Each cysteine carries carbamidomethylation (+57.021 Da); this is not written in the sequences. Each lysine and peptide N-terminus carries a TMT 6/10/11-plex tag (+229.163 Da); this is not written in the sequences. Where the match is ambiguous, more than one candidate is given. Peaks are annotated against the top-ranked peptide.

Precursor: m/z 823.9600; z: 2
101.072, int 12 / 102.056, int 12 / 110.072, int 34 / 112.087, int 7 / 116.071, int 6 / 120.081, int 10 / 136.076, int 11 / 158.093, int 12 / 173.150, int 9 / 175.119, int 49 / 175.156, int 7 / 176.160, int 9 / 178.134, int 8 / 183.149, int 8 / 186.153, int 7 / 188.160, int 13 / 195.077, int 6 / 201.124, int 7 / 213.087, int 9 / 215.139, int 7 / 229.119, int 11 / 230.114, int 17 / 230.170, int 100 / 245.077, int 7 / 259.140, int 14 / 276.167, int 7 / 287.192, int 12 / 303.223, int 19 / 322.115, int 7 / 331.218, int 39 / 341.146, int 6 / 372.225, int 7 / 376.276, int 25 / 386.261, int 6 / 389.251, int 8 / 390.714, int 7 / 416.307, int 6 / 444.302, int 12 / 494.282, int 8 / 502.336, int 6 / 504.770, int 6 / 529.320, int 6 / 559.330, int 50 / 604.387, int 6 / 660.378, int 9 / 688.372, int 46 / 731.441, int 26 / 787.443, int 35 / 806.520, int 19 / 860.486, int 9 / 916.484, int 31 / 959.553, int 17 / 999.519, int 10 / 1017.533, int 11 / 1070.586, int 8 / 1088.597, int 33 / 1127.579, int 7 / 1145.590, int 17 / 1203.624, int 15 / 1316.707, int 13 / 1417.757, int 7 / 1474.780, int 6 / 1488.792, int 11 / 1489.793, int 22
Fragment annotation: 175.119 (y1 +R), 276.167 (y2 +T), 389.251 (y3 +L), 502.336 (y4 +I), 731.441 (y6 +TQ), 860.486 (y7 +E), 959.553 (y8 +V), 1088.597 (y9 +E), 1203.624 (y10 +N(deam)), 1316.707 (y11 +I), 331.218 (b1 +T), 444.302 (b2 +I), 559.330 (b3 +N(deam)), 688.372 (b4 +E), 787.443 (b5 +V), 916.484 (b6 +E), 1017.533 (b7 +T), 1145.590 (b8 +Q), 158.093 (y1-NH3), 259.140 (y2-NH3), 372.225 (y3-NH3), 1070.586 (y9-H2O), 999.519 (b7-H2O), 1127.579 (b8-H2O), 303.223 (a1), 416.307 (a2), 660.378 (a4), 201.124 (internal-IN(deam)-CO), 215.139 (internal-LT), 229.119 (internal-IN(deam)), 230.114 (internal-TQ), 245.077 (internal-N(deam)E), 101.072 (imm Q), 102.056 (imm E), 112.087 (imm R-NH3), 230.170 (whole tag)
Putative IDs:
1) TIN(deam)EVETQILTR (confident)
Modified residues: deamidation on N3
Calculated monoisotopic mass: 1645.9090 Da
Precursor error: -2.1 ppm
Share of listed intensity explained: 70%
Bonds covered: 11 of 11
Source protein: Alpha-actinin-2 (Actn2, Q9JI91)
Precursor neutral mass: 1645.905 Da

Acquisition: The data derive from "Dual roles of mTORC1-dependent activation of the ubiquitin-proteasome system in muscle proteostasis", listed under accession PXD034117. Sample from Mus musculus. Sample details: material: skeletal muscle. The protease used was trypsin. Run on Q Exactive HF.